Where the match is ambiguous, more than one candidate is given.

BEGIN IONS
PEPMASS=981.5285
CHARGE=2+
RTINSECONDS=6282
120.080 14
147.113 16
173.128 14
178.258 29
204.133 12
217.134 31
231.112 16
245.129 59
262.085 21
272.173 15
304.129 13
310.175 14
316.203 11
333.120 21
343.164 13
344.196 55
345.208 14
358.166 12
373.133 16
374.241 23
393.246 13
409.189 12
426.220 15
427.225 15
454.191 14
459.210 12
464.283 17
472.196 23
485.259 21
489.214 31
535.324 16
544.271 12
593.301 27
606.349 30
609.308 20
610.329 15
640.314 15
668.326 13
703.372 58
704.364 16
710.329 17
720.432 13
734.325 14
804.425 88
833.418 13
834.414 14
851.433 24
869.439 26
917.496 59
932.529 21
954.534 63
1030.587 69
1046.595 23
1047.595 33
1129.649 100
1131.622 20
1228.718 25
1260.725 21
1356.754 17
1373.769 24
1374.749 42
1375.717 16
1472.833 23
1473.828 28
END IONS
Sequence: FTLEDQVVLITGGSQGLGK (confidence 0.99)
Mods: none; Backbone bonds with an ion: 9 of 18; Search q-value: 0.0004; Residues the ladder does not order: F1-Q6, G12-Q15, G16-L17
Peaks accounted for:
- immonium F, 120.08
- y1, 147.11
- y2, 204.13
- b2-H2O, 231.11
- b3-H2O, 344.20
- EDQ internal, 373.13
- y4, 374.24
- TLED internal, 459.21
- y13-NH3++, 606.35
- y8, 703.37
- b6, 734.33
- y9, 804.43
- b7, 833.42
- y10, 917.50
- y11, 1030.59
- y12, 1129.65
- y13, 1228.72

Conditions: Experimental condition: organism: Saccharomyces cerevisiae. Digestion enzyme: trypsin. Note that fragmentation was by HCD.